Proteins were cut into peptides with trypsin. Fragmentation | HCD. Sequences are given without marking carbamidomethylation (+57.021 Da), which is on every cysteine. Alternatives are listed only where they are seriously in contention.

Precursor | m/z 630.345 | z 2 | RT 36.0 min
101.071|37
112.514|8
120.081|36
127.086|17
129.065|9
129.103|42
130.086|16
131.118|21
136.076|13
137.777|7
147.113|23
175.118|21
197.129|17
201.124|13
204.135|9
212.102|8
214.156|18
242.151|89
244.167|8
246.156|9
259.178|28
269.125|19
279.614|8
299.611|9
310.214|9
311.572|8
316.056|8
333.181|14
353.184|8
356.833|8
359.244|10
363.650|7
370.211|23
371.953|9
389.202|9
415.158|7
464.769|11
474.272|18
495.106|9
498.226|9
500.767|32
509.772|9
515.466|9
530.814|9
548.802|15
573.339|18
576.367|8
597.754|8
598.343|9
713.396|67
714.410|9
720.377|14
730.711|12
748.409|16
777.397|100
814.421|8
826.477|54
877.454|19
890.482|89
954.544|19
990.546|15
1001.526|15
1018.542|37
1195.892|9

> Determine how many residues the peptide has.
12 amino acid residues.

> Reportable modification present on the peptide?
Yes, as follows: oxidation on M7.

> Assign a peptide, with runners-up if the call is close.
GALQLGM[Oxidation]VDIAR (99%)

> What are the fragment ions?
a2 101.071; b2 129.065; y1 175.118; a3 214.156; b3 242.151; y2 246.156; b4-NH3 353.184; y3 359.244; b4 370.211; y7++ 389.202; y4 474.272; y9-H2O++ 500.767; y9++ 509.772; y5 573.339; prec-CH4SO++ 598.343; y7-CH4SO 713.396; y6 720.377; y7 777.397; y8 890.482; y9-CH4SO 954.544; y9-NH3 1001.526; y9 1018.542

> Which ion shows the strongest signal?
The signal at m/z 777.397 corresponds to y7, namely the last 7 residues (GMVDIAR), charge 1+.

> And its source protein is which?
Probable E3 ubiquitin-protein ligase HECTD4 (HECTD4, Q9Y4D8), residues 2284 to 2295.